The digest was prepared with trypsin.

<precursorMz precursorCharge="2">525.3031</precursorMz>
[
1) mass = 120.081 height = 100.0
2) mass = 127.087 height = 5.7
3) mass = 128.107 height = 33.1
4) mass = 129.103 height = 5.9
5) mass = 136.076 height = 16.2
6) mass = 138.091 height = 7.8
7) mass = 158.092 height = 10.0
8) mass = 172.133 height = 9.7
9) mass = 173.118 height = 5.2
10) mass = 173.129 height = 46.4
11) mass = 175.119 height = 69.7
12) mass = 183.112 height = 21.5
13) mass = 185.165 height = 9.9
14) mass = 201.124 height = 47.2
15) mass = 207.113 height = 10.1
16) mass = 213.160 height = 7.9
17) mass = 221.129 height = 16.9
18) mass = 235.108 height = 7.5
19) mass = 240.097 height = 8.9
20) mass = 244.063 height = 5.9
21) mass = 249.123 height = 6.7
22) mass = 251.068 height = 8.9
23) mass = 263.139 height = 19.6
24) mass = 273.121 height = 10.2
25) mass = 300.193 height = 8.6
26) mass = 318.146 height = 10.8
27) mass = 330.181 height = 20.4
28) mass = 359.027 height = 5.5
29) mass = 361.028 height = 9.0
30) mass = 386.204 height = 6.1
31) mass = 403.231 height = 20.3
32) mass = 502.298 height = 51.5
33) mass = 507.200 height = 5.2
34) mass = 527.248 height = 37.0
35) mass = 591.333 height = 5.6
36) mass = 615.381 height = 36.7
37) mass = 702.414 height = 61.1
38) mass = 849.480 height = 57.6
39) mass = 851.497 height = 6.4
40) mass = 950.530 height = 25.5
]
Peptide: VTFSLVIDR
How sure: very strong, 99%
Mods: none | Intensity explained: 76% | Bond coverage: 7 of 8 | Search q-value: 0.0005 | Protein match: Zn-dependent peptidase (GCM10007049_28900, A0A918UUJ1) | Residues: 45-53 | Taxon: Echinicola pacifica | Measured neutral mass: 1048.592 Da | Order not fixed by the main ion series: I7-D8
Ion assignments: 120.081 -> immonium F | 158.092 -> y1-17 | 173.129 -> a2 | 175.119 -> y1 | 183.112 -> b2-18 | 185.165 -> internal LV-28 | 201.124 -> b2 | 207.113 -> internal FS-28 | 213.160 -> internal LV | 221.129 -> internal TF-28 | 235.108 -> internal FS | 249.123 -> internal TF | 273.121 -> y2-17 | 300.193 -> internal SLV | 330.181 -> b3-18 | 386.204 -> y3-17 | 403.231 -> y3 | 502.298 -> y4 | 615.381 -> y5 | 702.414 -> y6 | 849.480 -> y7 | 950.530 -> y8